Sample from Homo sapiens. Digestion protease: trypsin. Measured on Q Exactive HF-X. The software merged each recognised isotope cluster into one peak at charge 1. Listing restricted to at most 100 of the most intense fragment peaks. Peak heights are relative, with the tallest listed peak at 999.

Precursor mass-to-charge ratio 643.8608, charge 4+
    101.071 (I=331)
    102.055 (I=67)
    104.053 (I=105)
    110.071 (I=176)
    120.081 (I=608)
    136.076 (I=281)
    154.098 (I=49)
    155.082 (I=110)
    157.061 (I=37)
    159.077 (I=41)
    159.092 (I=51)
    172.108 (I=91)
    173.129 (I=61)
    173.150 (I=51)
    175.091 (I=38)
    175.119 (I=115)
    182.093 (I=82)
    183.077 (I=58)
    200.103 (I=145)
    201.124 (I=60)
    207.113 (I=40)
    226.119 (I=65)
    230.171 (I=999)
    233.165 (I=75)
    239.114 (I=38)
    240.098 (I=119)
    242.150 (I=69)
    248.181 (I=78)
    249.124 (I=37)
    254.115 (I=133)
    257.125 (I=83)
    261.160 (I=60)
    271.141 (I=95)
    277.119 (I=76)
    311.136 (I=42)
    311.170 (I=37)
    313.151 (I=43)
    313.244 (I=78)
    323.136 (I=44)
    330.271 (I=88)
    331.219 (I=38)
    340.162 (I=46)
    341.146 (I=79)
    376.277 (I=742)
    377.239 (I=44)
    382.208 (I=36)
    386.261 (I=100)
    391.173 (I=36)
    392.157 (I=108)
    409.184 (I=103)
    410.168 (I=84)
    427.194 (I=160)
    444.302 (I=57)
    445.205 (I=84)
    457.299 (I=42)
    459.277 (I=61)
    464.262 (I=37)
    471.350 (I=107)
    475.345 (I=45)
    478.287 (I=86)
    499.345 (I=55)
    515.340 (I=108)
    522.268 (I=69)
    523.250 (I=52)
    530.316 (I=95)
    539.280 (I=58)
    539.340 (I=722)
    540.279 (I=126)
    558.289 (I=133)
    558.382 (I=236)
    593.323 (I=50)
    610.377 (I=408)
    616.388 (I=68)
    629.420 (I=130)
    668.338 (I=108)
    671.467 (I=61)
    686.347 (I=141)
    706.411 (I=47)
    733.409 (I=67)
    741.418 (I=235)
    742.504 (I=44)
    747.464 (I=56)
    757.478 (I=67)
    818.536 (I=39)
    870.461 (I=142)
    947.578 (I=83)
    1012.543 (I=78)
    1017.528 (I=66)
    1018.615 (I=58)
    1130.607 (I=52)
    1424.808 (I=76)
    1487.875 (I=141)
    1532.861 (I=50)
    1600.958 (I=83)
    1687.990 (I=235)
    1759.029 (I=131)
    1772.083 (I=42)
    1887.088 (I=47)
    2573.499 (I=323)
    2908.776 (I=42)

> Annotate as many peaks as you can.
376.277 y(1) +K[+229.1629]; 539.340 y(2) +Y; 610.377 y(3) +A; 741.418 y(4) +M; 870.461 y(5) +E; 1017.528 y(6) +F; 1130.607 y(7) +L; 1487.875 y(8) +K[+229.1629]; 1600.958 y(9) +L; 1687.990 y(10) +S; 1759.029 y(11) +A; 1887.088 y(12) +Q; 200.103 b(2) +QA; 271.141 b(3) +A; 445.205 b(5) +SS; 558.289 b(6) +L; 686.347 b(7) +Q; 182.093 b(2)-18; 183.077 b(2)-17; 254.115 b(3)-17; 340.162 b(4)-18; 341.146 b(4)-17; 427.194 b(5)-18; 540.279 b(6)-18; 668.338 b(7)-18; 1424.808 b(12)-18; 101.071 a(1); 172.108 a(2); 159.077 internal AS; 173.129 internal SL-28; 201.124 internal SL; 233.165 internal LF-28; 242.150 internal LQ; 249.124 internal FE-28; 257.125 internal QQ; 261.160 internal LF; 277.119 internal FE; 471.350 internal LK[+229.1629]; 558.382 internal SLK[+229.1629]; 629.420 internal ASLK[+229.1629]; 671.467 internal SLK[+229.1629]L; 747.464 internal K[+229.1629]LFE; 102.055 imm E; 104.053 imm M; 120.081 imm F; 136.076 imm Y; 230.171 intact tag

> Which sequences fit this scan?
{"QAASSLQQASLK[+229.1629]LFEMAYK[+229.1629]": 0.99}

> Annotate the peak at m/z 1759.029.
The identity of the m/z 1759.029 peak is y(11): the last 11 residues (ASLKLFEMAYK), charge 1+.

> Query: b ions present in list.
b2, b3, b5, b6 and b7.

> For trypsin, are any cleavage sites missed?
After K12; 1 in total.